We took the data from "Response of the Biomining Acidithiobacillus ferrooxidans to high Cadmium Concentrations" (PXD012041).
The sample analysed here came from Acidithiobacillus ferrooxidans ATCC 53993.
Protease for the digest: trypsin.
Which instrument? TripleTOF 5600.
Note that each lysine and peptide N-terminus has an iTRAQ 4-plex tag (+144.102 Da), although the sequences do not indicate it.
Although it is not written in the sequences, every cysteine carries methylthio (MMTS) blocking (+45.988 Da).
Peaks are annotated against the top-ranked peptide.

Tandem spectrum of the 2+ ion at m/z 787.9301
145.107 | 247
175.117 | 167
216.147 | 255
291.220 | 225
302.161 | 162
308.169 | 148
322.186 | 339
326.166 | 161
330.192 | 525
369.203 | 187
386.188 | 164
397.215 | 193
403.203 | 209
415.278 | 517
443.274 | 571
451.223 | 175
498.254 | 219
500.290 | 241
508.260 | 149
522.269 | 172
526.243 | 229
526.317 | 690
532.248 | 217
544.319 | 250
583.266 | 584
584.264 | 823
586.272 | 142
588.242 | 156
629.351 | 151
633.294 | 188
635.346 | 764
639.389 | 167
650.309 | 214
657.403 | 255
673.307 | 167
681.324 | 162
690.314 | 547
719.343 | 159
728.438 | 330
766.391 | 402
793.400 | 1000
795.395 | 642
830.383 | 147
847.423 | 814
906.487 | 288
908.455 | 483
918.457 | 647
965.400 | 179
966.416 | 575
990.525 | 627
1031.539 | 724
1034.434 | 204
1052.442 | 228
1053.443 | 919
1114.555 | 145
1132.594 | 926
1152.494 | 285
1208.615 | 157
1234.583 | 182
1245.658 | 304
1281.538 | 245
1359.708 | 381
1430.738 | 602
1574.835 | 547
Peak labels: y1 = 175.117, y2 = 322.186, y3 = 451.223, y4 = 522.269, y5 = 635.346, y7 = 847.423, y8 = 918.457, y9 = 1031.539, y10 = 1132.594, y11 = 1245.658, y12 = 1359.708, b1 = 216.147, b2 = 330.192, b3 = 443.274, b4 = 544.319, b5 = 657.403, b6 = 728.438, b4-H2O = 526.317, b5-H2O = 639.389, a3 = 415.278, whole tag = 145.107
Candidates, best first:
1. ANLTLAPDIAEFR, probability 0.99
Precursor mass error: -8.2 ppm
Matched intensity: 40%
Backbone bonds with an ion: 11 of 12
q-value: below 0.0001
From protein: LysR family transcriptional regulator (DN052_04030, A0A2W1K5L7)
Protein positions: 98-110
Protein's organism: Acidithiobacillus ferrooxidans